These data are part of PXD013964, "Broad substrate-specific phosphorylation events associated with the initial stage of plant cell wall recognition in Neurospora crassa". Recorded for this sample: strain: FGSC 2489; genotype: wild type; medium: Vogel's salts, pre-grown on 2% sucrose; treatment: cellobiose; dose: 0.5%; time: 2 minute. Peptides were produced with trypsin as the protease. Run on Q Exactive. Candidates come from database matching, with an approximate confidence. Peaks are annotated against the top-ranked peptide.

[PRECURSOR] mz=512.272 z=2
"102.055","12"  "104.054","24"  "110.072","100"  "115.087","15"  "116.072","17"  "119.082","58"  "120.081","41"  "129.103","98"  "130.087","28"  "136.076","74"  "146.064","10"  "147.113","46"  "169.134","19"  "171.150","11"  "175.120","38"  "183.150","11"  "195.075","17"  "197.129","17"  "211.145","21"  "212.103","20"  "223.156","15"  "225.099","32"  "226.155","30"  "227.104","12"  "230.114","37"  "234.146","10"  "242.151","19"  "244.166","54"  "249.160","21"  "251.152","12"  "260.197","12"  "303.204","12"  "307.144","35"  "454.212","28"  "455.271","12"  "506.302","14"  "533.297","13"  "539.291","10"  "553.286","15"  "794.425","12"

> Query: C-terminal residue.
Lysine [K].

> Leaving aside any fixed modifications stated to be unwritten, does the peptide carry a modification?
Yes. Present: carbamidomethylation on C8.

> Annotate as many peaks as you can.
y1 147.113 | y2 307.144 | y3 454.212 | y4 553.286 | y7 794.425 | b2 230.114 | y1-H2O 129.103 | y1-NH3 130.087 | b2-H2O 212.103 | int AAV 242.151 | imm(F) 120.081

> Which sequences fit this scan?
TQAAVVFC[Carbamidomethyl]K (90%)